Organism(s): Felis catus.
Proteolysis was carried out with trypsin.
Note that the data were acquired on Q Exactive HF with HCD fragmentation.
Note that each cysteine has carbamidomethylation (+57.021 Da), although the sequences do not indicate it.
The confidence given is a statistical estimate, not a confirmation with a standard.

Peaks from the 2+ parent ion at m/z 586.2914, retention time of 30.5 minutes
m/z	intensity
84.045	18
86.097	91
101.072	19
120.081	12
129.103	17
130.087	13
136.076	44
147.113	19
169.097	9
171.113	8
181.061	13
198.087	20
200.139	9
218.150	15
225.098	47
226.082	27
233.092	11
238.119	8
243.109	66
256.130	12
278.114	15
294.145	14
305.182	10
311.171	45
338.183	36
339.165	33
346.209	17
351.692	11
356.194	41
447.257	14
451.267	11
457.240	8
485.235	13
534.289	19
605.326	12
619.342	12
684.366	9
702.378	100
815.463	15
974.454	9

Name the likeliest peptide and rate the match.
YNFQASGVSAK
Match probability: 99%

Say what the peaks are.
84.045 = imm Q-NH3, 101.072 = imm Q, 120.081 = imm F, 129.103 = y_1-H2O+, 130.087 = y_1-NH3+, 136.076 = imm Y, 147.113 = y_1+, 200.139 = y_2-H2O+, 218.150 = y_2+, 278.114 = b_2+, 305.182 = y_3+, 619.342 = y_7+

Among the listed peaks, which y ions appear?
y1, y2, y3 and y7.